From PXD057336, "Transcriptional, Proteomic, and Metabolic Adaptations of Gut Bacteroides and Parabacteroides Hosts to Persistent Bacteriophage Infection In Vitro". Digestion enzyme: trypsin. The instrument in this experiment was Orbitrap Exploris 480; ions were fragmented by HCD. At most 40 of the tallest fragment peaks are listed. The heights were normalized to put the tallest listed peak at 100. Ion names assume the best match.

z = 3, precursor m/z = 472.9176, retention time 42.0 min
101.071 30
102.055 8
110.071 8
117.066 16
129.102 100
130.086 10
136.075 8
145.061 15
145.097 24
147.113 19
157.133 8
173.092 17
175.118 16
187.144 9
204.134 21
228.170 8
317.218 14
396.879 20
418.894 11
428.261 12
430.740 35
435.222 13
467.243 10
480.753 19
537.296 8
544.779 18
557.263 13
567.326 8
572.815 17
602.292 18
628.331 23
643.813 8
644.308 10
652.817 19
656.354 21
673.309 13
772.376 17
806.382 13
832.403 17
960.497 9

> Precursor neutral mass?
(m/z − 1.00728) × 3 = 1415.731 Da.

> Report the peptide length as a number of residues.
14 amino acid residues.

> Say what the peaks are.
101.071	Imm-Q
102.055	Imm-E
117.066	a2
129.102	y1-H2O
130.086	y1-NH3
145.061	b2
147.113	y1
204.134	y2
317.218	y3
467.243	precursor-NH3+++
480.753	y9++
537.296	y10++
567.326	b6-H2O
572.815	y11++
628.331	y12-NH3++
832.403	y8
960.497	y9

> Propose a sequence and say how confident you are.
GSQAIKN[+0.9840]GDEVLGK
Match confidence: 90%

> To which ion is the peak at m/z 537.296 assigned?
Peak at m/z 537.296, assigned y10++: the last 10 residues (IKNGDEVLGK), charge 2+.

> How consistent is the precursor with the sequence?
We calculate m/z 472.9158, so the error is +3.8 ppm.